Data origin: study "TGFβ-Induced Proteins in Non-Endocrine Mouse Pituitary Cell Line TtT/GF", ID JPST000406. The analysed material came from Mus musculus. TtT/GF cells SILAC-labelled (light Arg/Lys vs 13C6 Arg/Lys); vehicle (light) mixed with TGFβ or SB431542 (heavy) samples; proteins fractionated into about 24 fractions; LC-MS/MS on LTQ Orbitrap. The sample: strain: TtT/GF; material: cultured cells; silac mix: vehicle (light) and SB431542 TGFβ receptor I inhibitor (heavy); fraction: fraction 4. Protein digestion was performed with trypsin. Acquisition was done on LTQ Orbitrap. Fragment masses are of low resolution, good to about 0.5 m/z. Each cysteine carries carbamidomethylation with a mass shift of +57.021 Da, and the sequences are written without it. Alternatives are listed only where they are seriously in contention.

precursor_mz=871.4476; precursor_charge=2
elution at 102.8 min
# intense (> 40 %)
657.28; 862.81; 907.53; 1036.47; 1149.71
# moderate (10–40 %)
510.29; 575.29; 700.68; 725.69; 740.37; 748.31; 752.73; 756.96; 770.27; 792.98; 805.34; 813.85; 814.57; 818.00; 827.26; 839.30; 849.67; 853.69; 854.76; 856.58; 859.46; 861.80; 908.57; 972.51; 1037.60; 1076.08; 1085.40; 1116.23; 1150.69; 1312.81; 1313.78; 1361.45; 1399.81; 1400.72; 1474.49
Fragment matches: y4 510.29; y5 657.28; y6 770.27; y7 907.53; y8 1036.47; y9 1149.71; y10 1312.81; y11 1399.81; y11(2+) 700.68; y12(2+) 756.96; y13(2+) 813.85; b8 972.51; b9 1085.40; b11 1361.45; b12 1474.49; b5-18 or y9(2+) 575.29; p-18(2+) 862.81; y7 iso1 908.57; y8 iso1 1037.60; y9 iso1 1150.69; y11 iso1 1400.72
Suggested sequence: DNLSYIEHIFEISR[+6.0201] (almost certain)
Modified residues: a heavy SILAC label on R14
Molecular formula: C72[13C]6H118N20O25
Calculated monoisotopic mass: 1740.8778 Da
Error: +1.6 ppm
Explained intensity: 66%
Backbone bonds with an ion: 12 of 13
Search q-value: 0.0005
Measured neutral mass: 1740.881 Da